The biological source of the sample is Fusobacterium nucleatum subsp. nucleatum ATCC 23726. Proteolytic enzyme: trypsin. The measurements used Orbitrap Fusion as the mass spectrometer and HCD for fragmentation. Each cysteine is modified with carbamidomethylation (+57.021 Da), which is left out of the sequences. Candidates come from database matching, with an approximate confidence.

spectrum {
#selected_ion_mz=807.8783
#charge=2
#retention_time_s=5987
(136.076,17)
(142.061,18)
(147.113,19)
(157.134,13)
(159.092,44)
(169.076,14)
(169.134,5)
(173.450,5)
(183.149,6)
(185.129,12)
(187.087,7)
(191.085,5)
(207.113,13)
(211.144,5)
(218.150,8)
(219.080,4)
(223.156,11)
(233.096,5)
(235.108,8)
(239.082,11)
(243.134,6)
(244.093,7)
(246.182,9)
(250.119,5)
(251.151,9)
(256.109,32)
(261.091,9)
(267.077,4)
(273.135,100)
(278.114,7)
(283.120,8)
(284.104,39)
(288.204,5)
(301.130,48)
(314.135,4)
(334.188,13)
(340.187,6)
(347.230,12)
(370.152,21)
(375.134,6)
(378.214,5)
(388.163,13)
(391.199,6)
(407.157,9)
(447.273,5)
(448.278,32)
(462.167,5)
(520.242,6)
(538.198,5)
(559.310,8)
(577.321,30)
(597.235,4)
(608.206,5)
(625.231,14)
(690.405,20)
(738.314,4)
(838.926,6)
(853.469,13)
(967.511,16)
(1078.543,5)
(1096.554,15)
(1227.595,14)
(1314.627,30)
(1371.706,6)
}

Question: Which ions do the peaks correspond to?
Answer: 136.076 imm Y, 147.113 y1, 159.092 imm W, 191.085 int(SM-CO), 219.080 int(SM), 233.096 int(ME-CO), 243.134 int(IE), 244.093 int(EN), 246.182 y2, 250.119 int(NY-CO), 261.091 int(ME), 273.135 a2, 278.114 int(NY), 283.120 b2-H2O, 284.104 b2-NH3, 301.130 b2, 347.230 y3, 370.152 b3-H2O, 375.134 int(MEN), 388.163 b3, 391.199 int(NYI), 407.157 int(ENY), 448.278 y4, 462.167 int(SMEN), 520.242 int(ENYI), 538.198 int(MENY), 559.310 y5-H2O, 577.321 y5, 690.405 y6, 853.469 y7, 967.511 y8, 1078.543 y9-H2O, 1096.554 y9, 1227.595 y10, 1314.627 y11

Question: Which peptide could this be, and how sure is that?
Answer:
1) NWSMENYIETTVK, 0.99

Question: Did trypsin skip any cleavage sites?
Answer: Missed sites: 0.

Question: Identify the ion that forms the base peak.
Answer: Peak at m/z 273.135, assigned a2: the first 2 residues (NW), charge 1+, minus CO.

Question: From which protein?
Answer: GMP synthase [glutamine-hydrolyzing] (guaA, D5RB99), residues 195 to 207.